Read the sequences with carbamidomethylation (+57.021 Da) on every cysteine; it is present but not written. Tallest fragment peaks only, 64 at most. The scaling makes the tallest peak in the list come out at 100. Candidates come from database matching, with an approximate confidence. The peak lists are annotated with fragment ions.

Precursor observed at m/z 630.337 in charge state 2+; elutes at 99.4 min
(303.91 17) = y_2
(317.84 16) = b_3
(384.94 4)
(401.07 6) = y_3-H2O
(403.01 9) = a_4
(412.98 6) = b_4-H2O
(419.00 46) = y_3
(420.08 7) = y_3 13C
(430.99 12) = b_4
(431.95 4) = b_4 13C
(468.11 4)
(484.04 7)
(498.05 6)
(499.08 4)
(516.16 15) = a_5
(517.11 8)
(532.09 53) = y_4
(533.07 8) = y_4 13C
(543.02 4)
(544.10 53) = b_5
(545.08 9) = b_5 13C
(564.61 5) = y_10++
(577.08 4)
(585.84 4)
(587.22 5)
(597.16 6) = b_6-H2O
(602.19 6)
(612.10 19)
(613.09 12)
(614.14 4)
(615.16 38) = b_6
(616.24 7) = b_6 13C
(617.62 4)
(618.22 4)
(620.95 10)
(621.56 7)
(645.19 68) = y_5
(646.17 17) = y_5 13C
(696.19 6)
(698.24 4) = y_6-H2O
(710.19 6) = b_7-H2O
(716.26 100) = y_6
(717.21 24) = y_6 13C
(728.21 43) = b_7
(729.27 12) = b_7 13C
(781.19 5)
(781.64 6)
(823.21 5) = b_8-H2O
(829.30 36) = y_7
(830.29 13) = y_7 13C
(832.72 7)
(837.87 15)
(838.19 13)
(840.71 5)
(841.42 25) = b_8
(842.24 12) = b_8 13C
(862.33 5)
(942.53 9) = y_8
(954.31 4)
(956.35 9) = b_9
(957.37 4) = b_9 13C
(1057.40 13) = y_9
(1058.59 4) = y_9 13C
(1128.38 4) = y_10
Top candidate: MADLLALIDER
Confidence: confident, 99%
PTMs: none | Molecular formula: C54H94N14O18S | Theoretical neutral mass: 1258.6591 Da | Matched intensity: 80% | Bonds covered: 9 of 10 | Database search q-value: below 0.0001 | Order not fixed by the main ion series: E10-R11

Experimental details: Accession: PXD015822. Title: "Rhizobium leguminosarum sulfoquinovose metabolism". Material from Rhizobium cf. leguminosarum was analysed. The sample was digested using trypsin. Which instrument and fragmentation? LTQ Orbitrap Elite and CID. Fragments were measured at unit resolution, so match them within 0.5 m/z.